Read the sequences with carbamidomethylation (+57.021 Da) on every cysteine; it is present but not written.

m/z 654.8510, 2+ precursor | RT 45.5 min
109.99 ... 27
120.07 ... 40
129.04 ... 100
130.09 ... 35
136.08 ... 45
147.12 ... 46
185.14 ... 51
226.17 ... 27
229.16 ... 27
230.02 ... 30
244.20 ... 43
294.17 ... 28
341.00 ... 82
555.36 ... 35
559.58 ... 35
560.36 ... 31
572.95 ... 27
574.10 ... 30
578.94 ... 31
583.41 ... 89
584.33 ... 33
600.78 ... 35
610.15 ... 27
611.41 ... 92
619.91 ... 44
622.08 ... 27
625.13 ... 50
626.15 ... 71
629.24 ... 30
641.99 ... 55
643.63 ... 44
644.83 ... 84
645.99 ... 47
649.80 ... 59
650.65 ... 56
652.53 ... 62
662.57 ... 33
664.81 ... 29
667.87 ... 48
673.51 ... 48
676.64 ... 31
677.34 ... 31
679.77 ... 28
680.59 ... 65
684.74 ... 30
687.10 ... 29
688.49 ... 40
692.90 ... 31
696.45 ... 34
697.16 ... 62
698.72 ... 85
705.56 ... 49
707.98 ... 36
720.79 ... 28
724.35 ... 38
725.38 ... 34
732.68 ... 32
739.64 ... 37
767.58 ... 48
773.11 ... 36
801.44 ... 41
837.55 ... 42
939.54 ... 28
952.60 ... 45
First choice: KGLALKSSM(+15.99)DSR (55%)
Annotated peaks:
109.99 ... 27 "none"
120.07 ... 40 "none"
129.04 ... 100 "none"
130.09 ... 35 "none"
136.08 ... 45 "none"
147.12 ... 46 "none"
185.14 ... 51 "none"
226.17 ... 27 "none"
229.16 ... 27 "none"
230.02 ... 30 "none"
244.20 ... 43 "none"
294.17 ... 28 "none"
341.00 ... 82 "none"
555.36 ... 35 "none"
559.58 ... 35 "none"
560.36 ... 31 "none"
572.95 ... 27 "none"
574.10 ... 30 "none"
578.94 ... 31 "none"
583.41 ... 89 "none"
584.33 ... 33 "none"
600.78 ... 35 "none"
610.15 ... 27 "none"
611.41 ... 92 "y5"
619.91 ... 44 "none"
622.08 ... 27 "none"
625.13 ... 50 "none"
626.15 ... 71 "none"
629.24 ... 30 "none"
641.99 ... 55 "none"
643.63 ... 44 "none"
644.83 ... 84 "none"
645.99 ... 47 "none"
649.80 ... 59 "none"
650.65 ... 56 "none"
652.53 ... 62 "none"
662.57 ... 33 "none"
664.81 ... 29 "none"
667.87 ... 48 "none"
673.51 ... 48 "none"
676.64 ... 31 "none"
677.34 ... 31 "none"
679.77 ... 28 "none"
680.59 ... 65 "none"
684.74 ... 30 "none"
687.10 ... 29 "none"
688.49 ... 40 "none"
692.90 ... 31 "none"
696.45 ... 34 "none"
697.16 ... 62 "none"
698.72 ... 85 "b7 or y6"
705.56 ... 49 "none"
707.98 ... 36 "none"
720.79 ... 28 "none"
724.35 ... 38 "none"
725.38 ... 34 "none"
732.68 ... 32 "none"
739.64 ... 37 "none"
767.58 ... 48 "none"
773.11 ... 36 "none"
801.44 ... 41 "none"
837.55 ... 42 "none"
939.54 ... 28 "y8"
952.60 ... 45 "none"

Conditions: The proteins had been digested by trypsin. Spectra from Orbitrap Eclipse. Fragment tolerance: 0.5 m/z.